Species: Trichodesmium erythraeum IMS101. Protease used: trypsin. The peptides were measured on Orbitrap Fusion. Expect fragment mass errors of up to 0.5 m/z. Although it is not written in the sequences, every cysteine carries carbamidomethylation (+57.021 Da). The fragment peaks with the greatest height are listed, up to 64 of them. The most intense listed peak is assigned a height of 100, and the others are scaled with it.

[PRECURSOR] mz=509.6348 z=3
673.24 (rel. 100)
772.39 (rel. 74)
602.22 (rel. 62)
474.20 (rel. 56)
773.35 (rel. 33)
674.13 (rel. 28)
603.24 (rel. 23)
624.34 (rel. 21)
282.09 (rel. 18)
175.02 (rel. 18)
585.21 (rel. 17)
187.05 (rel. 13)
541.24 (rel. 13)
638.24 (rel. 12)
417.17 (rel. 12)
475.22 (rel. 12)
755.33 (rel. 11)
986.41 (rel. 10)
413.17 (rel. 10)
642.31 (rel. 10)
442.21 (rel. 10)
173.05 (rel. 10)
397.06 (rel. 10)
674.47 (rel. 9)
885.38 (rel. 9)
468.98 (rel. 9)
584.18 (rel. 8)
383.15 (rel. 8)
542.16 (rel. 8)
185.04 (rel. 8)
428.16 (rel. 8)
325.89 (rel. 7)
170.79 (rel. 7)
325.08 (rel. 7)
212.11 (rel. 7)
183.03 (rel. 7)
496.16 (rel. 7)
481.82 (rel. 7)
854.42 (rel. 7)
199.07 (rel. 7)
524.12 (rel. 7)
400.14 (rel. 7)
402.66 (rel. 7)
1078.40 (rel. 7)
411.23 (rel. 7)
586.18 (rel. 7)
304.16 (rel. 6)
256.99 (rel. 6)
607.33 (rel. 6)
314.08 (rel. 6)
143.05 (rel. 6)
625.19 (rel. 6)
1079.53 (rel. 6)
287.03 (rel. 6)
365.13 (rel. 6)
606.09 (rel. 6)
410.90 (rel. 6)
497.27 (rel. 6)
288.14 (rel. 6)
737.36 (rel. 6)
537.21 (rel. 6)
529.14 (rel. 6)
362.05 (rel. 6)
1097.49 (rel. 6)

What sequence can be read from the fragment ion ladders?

Precursor m/z 509.6348 at 3+ works out to 1525.883 Da neutral mass.

y series, reading in from the C-terminus, initial value water plus a proton (19.018):
y1 175.02: +156.00 = R
y2 304.16: +129.14 = E
y3 417.17: +113.01 = L/I
y4 474.20: +57.03 = G
y5 602.22: +128.02 = K/Q
y6 673.24: +71.02 = A
y7 772.39: +99.15 = V
y8 885.38: +112.99 = L/I
y9 986.41: +101.03 = T
Spacing between the final y ion and MH+: 540.48 = an open gap

Starting from a proton (1.007), the b series reads from the N-terminus:
b 187.05: +186.04 = a gap, perhaps W, or A + D, or E + G, or S + V
b 413.17: +226.12 = a gap, perhaps E + P, or L/I + L/I
b 541.24: +128.07 = K/Q
b 642.31: +101.07 = T
b 755.33: +113.02 = L/I
b 854.42: +99.09 = V

What the steps support is [186.04 Da][226.12 Da](K/Q)TLVA(K/Q)GLER; they leave the rest open. L stands for leucine or isoleucine, which have the same mass.

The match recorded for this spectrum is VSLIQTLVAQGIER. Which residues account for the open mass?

- VS: calculated 186.100, observed 186.04
- LI: calculated 226.168, observed 226.12
Whole peptide: calculated 1525.883 Da, measured 1525.883.

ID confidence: high, 99%
Peak annotations: 175.02 -> y1; 304.16 -> y2; 417.17 -> y3; 474.20 -> y4; 602.22 -> y5; 673.24 -> y6; 772.39 -> y7; 885.38 -> y8; 986.41 -> y9; 187.05 -> b2; 413.17 -> b4; 541.24 -> b5; 642.31 -> b6; 755.33 -> b7; 854.42 -> b8; 287.03 -> y2-NH3; 400.14 -> y3-NH3; 584.18 -> y5-H2O; 585.21 -> y5-NH3; 1097.49 -> y10-NH3; 282.09 -> b3-H2O; 524.12 -> b5-NH3; 624.34 -> b6-H2O; 737.36 -> b7-H2O; 475.22 -> y4+i; 586.18 -> y5-NH3+i; 603.24 -> y5+i; 674.13 -> y6+i; 773.35 -> y7+i